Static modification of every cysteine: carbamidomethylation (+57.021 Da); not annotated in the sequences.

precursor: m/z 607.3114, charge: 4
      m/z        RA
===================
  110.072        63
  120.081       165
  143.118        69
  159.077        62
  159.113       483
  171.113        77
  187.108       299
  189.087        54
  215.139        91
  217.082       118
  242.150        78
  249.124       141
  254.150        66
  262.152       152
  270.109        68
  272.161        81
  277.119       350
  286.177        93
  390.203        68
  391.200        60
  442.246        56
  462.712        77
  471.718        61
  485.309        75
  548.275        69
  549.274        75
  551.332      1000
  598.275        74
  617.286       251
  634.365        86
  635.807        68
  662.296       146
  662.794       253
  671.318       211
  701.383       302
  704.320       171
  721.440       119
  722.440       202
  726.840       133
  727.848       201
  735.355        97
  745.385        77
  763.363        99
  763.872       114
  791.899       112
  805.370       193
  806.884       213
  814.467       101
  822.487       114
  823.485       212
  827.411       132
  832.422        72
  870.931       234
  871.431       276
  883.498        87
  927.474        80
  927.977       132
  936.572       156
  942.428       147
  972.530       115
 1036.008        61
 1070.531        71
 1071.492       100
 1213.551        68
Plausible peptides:
- KSVVASELSALQAAEHTSPEESR | 0.99
Mods: none
Precursor error: +3.3 ppm
Protein: BEN domain-containing protein 7 (BEND7, Q8N7W2)
Species: Homo sapiens
Observed mass: 2425.216 Da
Assignments:
b(7)+ 701.38
y(12)-NH3++ 662.79
y(5)+ 617.29
y(15)++ 806.88
y(13)++ 727.85
y(7)+ 805.37
y(6)+ 704.32
y(2)+ 262.15
y(8)+ 942.43
y(12)-H2O++ 662.30
b(10)+ 972.53
b(8)+ 814.47
y(14)++ 763.36
internal-SVV 286.18
b(9)-H2O+ 883.50
internal-LSA 272.16
y(8)-H2O++ 462.71
b(5)+ 485.31
y(11)-H2O++ 598.28
y(11)+ 1213.55
internal-LSA-H2O 254.15
immonium H 110.07
y(8)++ 471.72
y(3)+ 391.20
b(9)-H2O++ 442.25

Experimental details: Taxon: Homo sapiens. The proteins underwent trypsin digestion. The technique used to fragment the peptides was HCD.